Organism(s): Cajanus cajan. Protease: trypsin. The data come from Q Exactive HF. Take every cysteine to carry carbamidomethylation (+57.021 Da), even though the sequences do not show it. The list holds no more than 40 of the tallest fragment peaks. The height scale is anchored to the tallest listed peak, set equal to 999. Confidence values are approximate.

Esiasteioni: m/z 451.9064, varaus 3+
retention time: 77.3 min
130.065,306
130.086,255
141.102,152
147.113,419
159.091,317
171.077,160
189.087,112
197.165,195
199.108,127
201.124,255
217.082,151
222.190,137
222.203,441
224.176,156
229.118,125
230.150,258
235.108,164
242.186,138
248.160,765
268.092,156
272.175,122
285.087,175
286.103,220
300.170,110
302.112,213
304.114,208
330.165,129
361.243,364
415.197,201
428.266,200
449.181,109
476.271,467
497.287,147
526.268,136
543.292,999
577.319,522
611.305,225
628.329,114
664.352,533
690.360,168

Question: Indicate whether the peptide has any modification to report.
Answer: None to report.

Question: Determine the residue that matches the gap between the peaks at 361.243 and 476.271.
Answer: A residue mass of 115.027, that of aspartate (D), matches the observed gap of 115.028.

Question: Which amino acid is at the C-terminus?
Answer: Lysine, i.e. K.

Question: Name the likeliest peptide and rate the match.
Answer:
1. KLWDFSTDLTK | 99%

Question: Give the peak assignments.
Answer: y1 at 147.113, y2 at 248.160, y3 at 361.243, y4 at 476.271, y5 at 577.319, y6 at 664.352, b2 at 242.186, b3 at 428.266, b4 at 543.292, b5 at 690.360, y1-NH3 at 130.086, y2-H2O at 230.150, b2-H2O at 224.176, b4-NH3 at 526.268, int. ST-H2O at 171.077, int. ST at 189.087, int. DL-CO at 201.124, int. TD at 217.082, int. DL at 229.118, int. FS at 235.108, int. LW-CO at 272.175, int. STD-H2O at 286.103, int. LW at 300.170, int. WD at 302.112, int. STD at 304.114, int. TDL at 330.165, int. LWD at 415.197, int. WDF at 449.181, immonium W at 159.091